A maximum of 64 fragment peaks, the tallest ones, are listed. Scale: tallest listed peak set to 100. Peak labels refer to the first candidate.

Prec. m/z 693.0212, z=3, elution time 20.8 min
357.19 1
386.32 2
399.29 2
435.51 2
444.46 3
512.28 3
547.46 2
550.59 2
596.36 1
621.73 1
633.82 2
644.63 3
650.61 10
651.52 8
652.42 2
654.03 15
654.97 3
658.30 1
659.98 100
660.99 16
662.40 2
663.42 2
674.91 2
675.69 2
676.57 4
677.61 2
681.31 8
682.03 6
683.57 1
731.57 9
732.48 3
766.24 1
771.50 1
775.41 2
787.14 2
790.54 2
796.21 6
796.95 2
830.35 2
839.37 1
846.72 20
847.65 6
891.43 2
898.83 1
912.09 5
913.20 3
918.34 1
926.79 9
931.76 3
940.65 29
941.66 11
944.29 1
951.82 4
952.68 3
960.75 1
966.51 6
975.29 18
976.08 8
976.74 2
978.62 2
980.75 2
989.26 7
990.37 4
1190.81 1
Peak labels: none made
Match: unknown
Measured neutral mass: 2076.042 Da

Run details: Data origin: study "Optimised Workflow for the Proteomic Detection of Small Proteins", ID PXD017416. Taxon: Bacillus subtilis subsp. subtilis str. 168. Digest: trypsin. Fragmentation: CID. Fragments were measured at unit resolution, so match them within 0.5 m/z.